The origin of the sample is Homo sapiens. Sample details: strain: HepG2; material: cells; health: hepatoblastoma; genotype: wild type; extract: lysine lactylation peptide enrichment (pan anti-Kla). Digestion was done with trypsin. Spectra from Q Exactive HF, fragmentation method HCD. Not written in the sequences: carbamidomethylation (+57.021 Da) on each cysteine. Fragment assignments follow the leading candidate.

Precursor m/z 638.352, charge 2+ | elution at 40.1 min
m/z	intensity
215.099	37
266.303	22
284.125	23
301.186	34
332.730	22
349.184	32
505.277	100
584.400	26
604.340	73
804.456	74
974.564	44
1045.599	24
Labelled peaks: {"y3": 349.184, "y5": 505.277, "y6": 604.340, "y7": 804.456, "y9": 974.564, "y10": 1045.599, "b3-H2O": 284.125}
Peptide call: ETAGLK[Lactyl]VGVSSR (prob. 90%)
Modified residues: lactylation on K6; Chemical formula: C53H94N16O20; Calculated mass: 1274.6830 Da; Share of listed intensity explained: 72%; Bond coverage: 6 of 11; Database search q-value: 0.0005; Protein's organism: Homo sapiens; Precursor neutral mass: 1274.689 Da